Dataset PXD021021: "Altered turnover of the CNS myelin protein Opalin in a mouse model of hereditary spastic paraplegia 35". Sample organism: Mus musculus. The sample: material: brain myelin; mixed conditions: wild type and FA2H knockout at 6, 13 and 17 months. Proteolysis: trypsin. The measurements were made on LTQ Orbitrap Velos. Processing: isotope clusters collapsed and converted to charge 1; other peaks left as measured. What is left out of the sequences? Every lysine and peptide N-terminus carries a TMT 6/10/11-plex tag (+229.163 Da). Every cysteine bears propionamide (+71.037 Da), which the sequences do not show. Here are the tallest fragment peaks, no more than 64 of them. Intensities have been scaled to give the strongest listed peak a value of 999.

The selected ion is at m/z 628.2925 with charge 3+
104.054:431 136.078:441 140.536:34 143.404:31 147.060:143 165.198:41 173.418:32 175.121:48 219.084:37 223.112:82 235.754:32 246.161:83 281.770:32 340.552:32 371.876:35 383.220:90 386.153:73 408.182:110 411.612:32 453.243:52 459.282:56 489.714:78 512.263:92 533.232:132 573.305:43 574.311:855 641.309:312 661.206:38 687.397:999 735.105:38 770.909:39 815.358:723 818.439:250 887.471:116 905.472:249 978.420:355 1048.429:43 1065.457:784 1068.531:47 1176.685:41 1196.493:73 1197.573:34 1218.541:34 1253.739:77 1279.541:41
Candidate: ASADLMSYCEEHAR
Probability correct: 99%
Close rivals: none found
PTMs: only the fixed ones
Calculated mass: 1881.8552 Da
Intensity explained: 84%
Bond coverage: 11 of 13
Residues the ladder does not order: A1-A3
Explained peaks: 175.121 (y1); 246.161 (y2); 383.220 (y3); 512.263 (y4); 641.309 (y5); 815.358 (y6); 408.182 (y6^2); 978.420 (y7); 489.714 (y7^2); 1065.457 (y8); 533.232 (y8^2); 1196.493 (y9); 459.282 (b3); 574.311 (b4); 687.397 (b5); 818.439 (b6); 905.472 (b7); 1068.531 (b8); 1048.429 (y8-NH3); 219.084 (int MS); 104.054 (imm. M); 136.078 (imm. Y)